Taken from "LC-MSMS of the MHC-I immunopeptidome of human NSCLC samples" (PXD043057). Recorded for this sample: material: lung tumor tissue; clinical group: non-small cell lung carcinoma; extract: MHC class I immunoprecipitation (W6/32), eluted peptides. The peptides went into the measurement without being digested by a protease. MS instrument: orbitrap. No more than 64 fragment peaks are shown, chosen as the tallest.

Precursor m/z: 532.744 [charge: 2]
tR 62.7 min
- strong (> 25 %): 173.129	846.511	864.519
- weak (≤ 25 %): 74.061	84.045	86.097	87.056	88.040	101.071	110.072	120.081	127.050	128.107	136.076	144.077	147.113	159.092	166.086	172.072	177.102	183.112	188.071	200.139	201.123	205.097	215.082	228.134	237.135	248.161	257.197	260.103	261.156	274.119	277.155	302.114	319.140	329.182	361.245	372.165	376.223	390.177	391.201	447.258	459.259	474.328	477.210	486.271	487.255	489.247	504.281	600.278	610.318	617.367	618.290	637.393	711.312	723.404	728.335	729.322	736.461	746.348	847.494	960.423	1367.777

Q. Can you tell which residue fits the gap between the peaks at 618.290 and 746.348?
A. The two peaks differ by 128.058; this matches glutamine (Q), residue mass 128.059.

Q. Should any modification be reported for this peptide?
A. No modification to report.

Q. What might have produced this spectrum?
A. NGFQEVHSF
Posterior probability: 99%

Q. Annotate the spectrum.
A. imm(E-H2O) 84.045, a1 87.056, imm(Q) 101.071, imm(H) 110.072, imm(F) 120.081, a2 144.077, y1 166.086, b2 172.072, b3-NH3 302.114, b3 319.140, y3-H2O 372.165, y3 390.177, y4 489.247, y5-H2O 600.278, y5 618.290, y6-H2O 728.335, y6-NH3 729.322, y6 746.348
Further peaks fit a co-eluting peptide: TVQVYIITK (2+, m/z 532.82): y1 147.113, b2 201.123, y2 248.161, b3 329.182, y3 361.245, y4 474.328, y5 637.393, y6 736.461, y7 864.519